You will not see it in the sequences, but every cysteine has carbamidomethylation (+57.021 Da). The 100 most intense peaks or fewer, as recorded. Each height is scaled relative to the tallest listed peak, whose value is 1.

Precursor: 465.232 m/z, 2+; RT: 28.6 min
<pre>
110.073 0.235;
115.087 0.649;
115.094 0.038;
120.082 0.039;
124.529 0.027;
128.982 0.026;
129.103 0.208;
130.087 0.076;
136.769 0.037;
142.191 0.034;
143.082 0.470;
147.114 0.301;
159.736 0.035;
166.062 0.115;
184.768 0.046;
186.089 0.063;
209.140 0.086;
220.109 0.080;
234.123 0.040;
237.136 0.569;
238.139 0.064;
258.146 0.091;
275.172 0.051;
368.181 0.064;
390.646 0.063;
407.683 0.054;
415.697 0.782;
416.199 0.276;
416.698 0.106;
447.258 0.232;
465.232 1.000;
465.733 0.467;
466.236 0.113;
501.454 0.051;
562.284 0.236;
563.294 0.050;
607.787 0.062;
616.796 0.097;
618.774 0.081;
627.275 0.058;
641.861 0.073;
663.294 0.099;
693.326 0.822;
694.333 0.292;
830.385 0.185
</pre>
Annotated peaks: {"147.114": "y1", "275.172": "y2", "447.258": "y4", "562.284": "y5", "693.326": "y6", "830.385": "y7", "415.697": "y7(2+)", "237.136": "b2", "368.181": "b3", "129.103": "y1-H2O", "130.087": "y1-NH3", "258.146": "y2-NH3", "209.140": "a2", "465.232": "parent(2+)", "110.073": "immonium H", "238.139": "b2 iso1", "416.199": "y7(2+) iso1", "416.698": "y7(2+) iso2", "465.733": "parent(2+) iso1", "466.236": "parent(2+) iso2", "694.333": "y6 iso1"}
Potential peptides:
1. VHMDTAQK, probability 0.99
Modified residues: none | Calculated monoisotopic mass: 928.4437 Da | Intensity explained: 72% | Bonds covered: 6 of 7 | Protein: Calcium/calmodulin-dependent protein kinase type IV (CAMK4, Q16566) | Location: 308-315 | Species: Homo sapiens | Order not fixed by the main ion series: T5-A6

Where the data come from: Sample source (organism): Homo sapiens. The spectra were recorded with HCD fragmentation.